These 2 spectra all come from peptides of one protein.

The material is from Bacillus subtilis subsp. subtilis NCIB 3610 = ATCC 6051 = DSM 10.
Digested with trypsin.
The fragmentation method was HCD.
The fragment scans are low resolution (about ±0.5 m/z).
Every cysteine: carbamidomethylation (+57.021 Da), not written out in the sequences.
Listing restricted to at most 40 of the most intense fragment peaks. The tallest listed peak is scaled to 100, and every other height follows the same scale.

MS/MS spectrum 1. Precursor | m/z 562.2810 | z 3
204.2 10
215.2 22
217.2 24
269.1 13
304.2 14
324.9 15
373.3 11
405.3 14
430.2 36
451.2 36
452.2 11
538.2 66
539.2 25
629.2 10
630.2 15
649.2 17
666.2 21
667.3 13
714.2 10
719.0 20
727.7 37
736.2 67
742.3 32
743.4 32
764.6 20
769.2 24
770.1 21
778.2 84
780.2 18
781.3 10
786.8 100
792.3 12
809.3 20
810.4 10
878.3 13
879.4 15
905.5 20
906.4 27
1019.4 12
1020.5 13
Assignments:
y2 +ER	304.2
y3 +F	451.2
y4 +S	538.2
y5 +Q	666.2
y6 +N	780.2
y11++	736.2
y12++ +T	786.8
b2 +IT	215.2
b6	742.3
b7 +Y	905.5
b8 +N	1019.4
y5-NH3	649.2
y3 isotope	452.2
y4 isotope	539.2
y6 isotope	781.3
What it could be:
#1 ITLREEYNQSFER	0.99

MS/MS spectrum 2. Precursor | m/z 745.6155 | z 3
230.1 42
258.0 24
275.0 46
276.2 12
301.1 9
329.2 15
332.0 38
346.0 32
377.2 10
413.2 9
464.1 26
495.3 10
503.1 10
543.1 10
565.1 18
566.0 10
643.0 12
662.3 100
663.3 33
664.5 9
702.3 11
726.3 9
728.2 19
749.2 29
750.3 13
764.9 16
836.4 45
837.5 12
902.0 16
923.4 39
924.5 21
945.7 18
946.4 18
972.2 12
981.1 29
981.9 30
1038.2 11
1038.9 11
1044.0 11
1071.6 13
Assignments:
y3 +TTR	377.2
y4 +S	464.1
y6 +PT	662.3
y7 +S	749.2
y8 +S	836.4
y9 +S	923.4
y15++	902.0
y16++ +S	945.7
y17++ +A	981.1
y18++ +N	1038.2
b2 +CN	275.0
b3 +A	346.0
b8++	503.1
b2-NH3 or y2-H2O	258.0
a5 or y5	565.1
y6 isotope	663.3
y7 isotope	750.3
y8 isotope	837.5
y9 isotope	924.5
What it could be:
#1 CNASCDHCCFSSSPTSTTR	0.99

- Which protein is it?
  Putative peptide biosynthesis protein YydG (yydG, Q45595).

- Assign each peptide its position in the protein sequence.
  CNASCDHCCFSSSPTSTTR (14-32), ITLREEYNQSFER (232-244).

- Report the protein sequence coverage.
  That is 32 of 319 residues, so 10%.